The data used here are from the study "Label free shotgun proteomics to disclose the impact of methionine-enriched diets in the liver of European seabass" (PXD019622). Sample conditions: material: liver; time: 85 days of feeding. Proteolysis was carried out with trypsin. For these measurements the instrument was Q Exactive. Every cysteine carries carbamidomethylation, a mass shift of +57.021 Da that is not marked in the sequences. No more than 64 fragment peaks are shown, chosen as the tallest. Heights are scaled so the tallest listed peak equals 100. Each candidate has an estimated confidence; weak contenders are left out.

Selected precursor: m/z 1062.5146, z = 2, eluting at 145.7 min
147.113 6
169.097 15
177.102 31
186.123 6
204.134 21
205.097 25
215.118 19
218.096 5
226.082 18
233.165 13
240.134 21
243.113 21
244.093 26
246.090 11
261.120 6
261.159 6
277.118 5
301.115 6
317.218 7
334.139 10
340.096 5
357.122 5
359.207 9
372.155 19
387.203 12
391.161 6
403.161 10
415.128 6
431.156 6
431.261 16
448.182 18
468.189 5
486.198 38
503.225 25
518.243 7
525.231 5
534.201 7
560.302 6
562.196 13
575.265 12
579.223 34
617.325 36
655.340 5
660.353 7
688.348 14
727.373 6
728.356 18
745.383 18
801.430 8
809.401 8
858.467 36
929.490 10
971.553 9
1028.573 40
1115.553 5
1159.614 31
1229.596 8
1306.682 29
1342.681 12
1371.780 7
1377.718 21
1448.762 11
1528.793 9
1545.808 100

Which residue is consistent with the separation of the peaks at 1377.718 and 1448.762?
Here the gap is 71.044, a match for alanine (A) with its residue mass of 71.037.

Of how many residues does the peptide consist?
It has 20 residues.

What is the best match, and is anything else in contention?
  GFENMPAAFMGILQGENIGK, probability 99%

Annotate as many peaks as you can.
* 1545.81 = y15
* 1028.57 = y10
* 858.47 = y8
* 617.33 = y6
* 579.22 = b5
* 1159.61 = y11
* 177.10 = a2
* 1306.68 = y12
* 244.09 = EN internal
* 205.10 = b2
* 204.13 = y2
* 1377.72 = y13
* 240.13 = PAA internal
* 448.18 = b4
* 728.36 = y7-NH3
* 226.08 = EN-H2O internal
* 745.38 = y7
* 431.26 = y4
* 169.10 = PA internal
* 562.20 = b5-NH3
* 575.27 = PAAFMG internal
* 387.20 = PAAF internal
* 246.09 = NM internal
* 1448.76 = y14
* 334.14 = b3
* 1528.79 = y15-NH3
* 971.55 = y9
* 518.24 = PAAFM internal
* 317.22 = y3
* 301.12 = GEN internal
* 560.30 = y5
* 147.11 = y1
* 391.16 = FEN internal
* 431.16 = b4-NH3
* 186.12 = y2-H2O
* 727.37 = y7-H2O
* 277.12 = FE internal
* 218.10 = NM-CO internal

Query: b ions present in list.
b2, b3, b4 and b5.

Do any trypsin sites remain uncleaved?
No missed cleavages.

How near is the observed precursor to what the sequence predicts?
theoretical_mz=1062.5163; error=-1.6 ppm.